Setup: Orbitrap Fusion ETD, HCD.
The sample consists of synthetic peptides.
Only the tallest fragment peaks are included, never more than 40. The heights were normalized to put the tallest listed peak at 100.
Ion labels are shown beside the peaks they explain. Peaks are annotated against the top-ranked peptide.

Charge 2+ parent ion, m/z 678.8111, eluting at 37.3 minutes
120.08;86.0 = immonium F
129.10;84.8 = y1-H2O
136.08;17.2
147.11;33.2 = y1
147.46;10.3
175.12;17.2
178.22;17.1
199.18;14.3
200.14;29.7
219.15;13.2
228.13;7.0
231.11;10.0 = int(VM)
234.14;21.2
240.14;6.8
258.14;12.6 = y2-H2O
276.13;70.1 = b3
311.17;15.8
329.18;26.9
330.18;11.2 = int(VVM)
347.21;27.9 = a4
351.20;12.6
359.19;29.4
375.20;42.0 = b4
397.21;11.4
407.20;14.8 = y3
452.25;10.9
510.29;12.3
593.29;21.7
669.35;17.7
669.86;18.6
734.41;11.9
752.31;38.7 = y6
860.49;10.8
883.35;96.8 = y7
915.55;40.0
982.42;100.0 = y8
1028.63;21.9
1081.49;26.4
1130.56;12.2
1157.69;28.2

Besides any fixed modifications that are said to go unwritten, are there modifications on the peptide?
Modifications to report: none.

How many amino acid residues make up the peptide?
12 residues long.

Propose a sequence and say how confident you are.
1. AGFVVMSEEMEK [0.99]

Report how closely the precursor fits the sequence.
Error -1.8 ppm vs. calculated m/z 678.8123.

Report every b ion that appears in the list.
b3 and b4.

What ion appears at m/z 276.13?
At m/z 276.13: b3, corresponding to the first 3 residues (AGF), charge 1+.

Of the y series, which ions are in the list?
y1, y3, y6, y7 and y8.